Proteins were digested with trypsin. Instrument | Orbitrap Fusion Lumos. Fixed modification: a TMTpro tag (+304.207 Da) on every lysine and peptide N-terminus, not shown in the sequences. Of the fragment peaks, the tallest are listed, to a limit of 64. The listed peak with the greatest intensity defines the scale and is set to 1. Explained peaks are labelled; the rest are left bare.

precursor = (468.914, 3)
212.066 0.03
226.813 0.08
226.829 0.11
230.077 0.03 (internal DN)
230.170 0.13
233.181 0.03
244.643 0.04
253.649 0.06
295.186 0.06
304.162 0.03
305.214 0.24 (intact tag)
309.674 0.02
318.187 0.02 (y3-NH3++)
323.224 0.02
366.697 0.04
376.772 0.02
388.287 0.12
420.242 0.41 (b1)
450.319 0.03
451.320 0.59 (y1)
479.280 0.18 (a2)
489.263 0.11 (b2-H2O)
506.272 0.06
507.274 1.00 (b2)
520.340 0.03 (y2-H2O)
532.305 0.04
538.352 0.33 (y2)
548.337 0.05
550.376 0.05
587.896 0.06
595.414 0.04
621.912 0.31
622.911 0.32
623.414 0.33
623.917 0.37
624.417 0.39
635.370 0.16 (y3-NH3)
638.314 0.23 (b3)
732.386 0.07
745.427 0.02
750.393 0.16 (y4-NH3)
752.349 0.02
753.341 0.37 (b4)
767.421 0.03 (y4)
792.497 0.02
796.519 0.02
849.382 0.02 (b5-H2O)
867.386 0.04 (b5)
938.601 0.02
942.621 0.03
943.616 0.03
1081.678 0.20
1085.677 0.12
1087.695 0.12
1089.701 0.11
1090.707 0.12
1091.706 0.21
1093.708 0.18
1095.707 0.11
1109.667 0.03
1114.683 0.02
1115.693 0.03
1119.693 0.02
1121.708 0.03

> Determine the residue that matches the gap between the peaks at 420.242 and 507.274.
Measured gap 87.032 versus residue mass 87.032: a match to serine (S).

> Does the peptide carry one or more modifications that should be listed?
No modification to report.

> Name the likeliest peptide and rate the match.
{"DSMDNSK": "98%"}